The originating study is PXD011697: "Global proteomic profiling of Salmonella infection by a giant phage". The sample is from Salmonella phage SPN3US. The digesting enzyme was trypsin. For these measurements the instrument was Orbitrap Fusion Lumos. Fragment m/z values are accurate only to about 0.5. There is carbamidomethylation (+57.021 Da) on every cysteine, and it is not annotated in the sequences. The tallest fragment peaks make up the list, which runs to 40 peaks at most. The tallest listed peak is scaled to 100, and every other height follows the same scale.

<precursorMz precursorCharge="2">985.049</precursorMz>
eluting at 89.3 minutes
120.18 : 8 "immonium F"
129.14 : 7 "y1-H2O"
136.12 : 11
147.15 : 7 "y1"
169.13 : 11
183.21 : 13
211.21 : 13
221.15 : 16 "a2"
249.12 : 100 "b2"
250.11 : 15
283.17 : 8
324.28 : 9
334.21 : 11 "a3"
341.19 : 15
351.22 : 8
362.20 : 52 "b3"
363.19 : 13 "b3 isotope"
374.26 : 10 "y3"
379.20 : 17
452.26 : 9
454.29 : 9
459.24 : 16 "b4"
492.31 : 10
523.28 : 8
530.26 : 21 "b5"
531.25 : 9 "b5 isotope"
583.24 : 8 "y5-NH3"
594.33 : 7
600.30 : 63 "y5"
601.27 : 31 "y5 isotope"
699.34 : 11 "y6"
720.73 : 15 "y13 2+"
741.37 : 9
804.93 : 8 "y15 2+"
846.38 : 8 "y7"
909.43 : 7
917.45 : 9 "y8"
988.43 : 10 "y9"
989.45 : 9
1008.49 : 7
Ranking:
1) (pyro)-QHIPAPILQAAFVPENLK - 99%
Share of listed intensity explained: 69% | Bond coverage: 11 of 17 | Species: Salmonella phage | Order not shown by the fragments: Q1-H2, P6-Q9, P14-E15, N16-L17